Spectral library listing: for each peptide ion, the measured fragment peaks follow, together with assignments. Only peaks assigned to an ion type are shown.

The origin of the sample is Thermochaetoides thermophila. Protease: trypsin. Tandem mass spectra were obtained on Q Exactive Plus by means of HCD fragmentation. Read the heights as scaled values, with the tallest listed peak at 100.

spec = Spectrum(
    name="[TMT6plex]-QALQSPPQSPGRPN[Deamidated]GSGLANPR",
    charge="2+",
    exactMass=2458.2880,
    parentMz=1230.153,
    peak_list=[(175.119,5,"y1"),(230.170,9,"intact tag"),(255.145,5,"y2-NH3"),(272.172,11,"y2"),(330.233,3,"a1"),(358.229,9,"b1"),(429.265,10,"b2"),(542.351,11,"b3"),(670.410,10,"b4"),(757.443,17,"b5"),(771.412,100,"y8"),(844.948,4,"b14²⁺"),(845.454,6,"b14²⁺ iso1"),(851.935,4,"y17²⁺"),(868.430,5,"y9-H2O"),(886.440,3,"y9"),(983.491,7,"y10"),(1079.607,3,"b8"),(1094.576,4,"b20²⁺"),(1166.633,3,"b9"),(1221.139,15,"precursor-H2O²⁺"),(1221.648,44,"precursor-NH3²⁺"),(1671.859,4,"b14-NH3"),(1688.890,18,"b14")]
)
Confidence: firm